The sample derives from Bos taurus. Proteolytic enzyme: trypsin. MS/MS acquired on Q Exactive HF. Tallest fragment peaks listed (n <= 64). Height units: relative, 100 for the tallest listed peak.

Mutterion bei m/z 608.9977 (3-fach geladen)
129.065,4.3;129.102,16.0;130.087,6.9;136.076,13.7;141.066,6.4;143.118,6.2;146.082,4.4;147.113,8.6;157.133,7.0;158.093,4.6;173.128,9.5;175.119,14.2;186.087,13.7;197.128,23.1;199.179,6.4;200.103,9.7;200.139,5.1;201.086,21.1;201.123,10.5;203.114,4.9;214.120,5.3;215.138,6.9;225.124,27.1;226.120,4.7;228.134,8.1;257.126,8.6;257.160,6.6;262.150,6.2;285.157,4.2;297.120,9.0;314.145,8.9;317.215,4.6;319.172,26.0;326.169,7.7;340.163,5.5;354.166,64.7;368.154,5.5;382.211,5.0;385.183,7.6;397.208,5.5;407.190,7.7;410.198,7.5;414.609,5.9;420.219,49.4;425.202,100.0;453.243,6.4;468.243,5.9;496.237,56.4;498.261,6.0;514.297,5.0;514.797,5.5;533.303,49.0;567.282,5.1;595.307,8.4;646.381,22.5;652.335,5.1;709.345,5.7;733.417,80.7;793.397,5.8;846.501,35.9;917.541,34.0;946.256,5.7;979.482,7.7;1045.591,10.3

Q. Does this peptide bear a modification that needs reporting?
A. Yes, specifically cyclisation to pyroglutamate on the N-terminus.

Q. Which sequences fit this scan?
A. [Gln->pyro-Glu]-QLEAAVGGAQALSLLTGSR
Confidence: almost certain

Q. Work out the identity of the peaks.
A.
129.065,int(GA)
158.093,y1-NH3
173.128,int(LS-CO)
175.119,y1
186.087,int(GGA)
197.128,a2
200.103,int(AQ)
201.086,int(EA)
201.123,int(LS)
215.138,int(LT)
225.124,b2
228.134,int(AVG)
257.126,int(GAQ)
262.150,y2
285.157,int(AVGG)
314.145,int(GGAQ)
319.172,y3
326.169,a3
354.166,b3
397.208,a4
407.190,b4-H2O
420.219,y4
425.202,b4
468.243,a5
496.237,b5
514.297,y10-H2O++
514.797,y10-H2O++ 13C
533.303,y5
595.307,b6
646.381,y6
652.335,b7
709.345,b8
733.417,y7
846.501,y8
917.541,y9
979.482,b11
1045.591,y10

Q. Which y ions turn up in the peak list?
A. y1, y2, y3, y4, y5, y6, y7, y8, y9 and y10.